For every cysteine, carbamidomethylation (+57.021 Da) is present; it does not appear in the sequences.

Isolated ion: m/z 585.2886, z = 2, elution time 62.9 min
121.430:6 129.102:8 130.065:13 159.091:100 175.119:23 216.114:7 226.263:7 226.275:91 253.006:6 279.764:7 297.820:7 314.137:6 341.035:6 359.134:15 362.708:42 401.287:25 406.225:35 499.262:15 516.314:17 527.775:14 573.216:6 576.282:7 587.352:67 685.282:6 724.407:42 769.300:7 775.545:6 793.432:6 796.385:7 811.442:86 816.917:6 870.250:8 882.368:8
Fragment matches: 175.119 (y1 +R) | 401.287 (y3 +LL) | 516.314 (y4 +D) | 587.352 (y5 +A) | 724.407 (y6 +H) | 362.708 (y6++) | 811.442 (y7 +S) | 406.225 (y7++) | 499.262 (y8++ +W) | 527.775 (y9++ +G) | 359.134 (b3 +N(deam)GW) | 882.368 (b8) | 793.432 (y7-H2O) | 576.282 (precursor-H2O++) | 159.091 (imm W)
Proposed sequence: N(deam)GWSHADLLR (prob. 99%)
Mods: deamidation on N1
Elemental formula: C51H76N16O16
Calculated monoisotopic mass: 1168.5625 Da
Mass error: +0.1 ppm
Intensity explained: 70%
Bond coverage: 9 of 9
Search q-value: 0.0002
Neutral mass: 1168.563 Da
Order taken from the database: none

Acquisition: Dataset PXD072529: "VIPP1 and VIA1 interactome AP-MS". Species in the dataset: Synechocystis sp. PCC 6803 and Chlamydomonas reinhardtii. Digestion protease: trypsin. The data were collected using HCD fragmentation.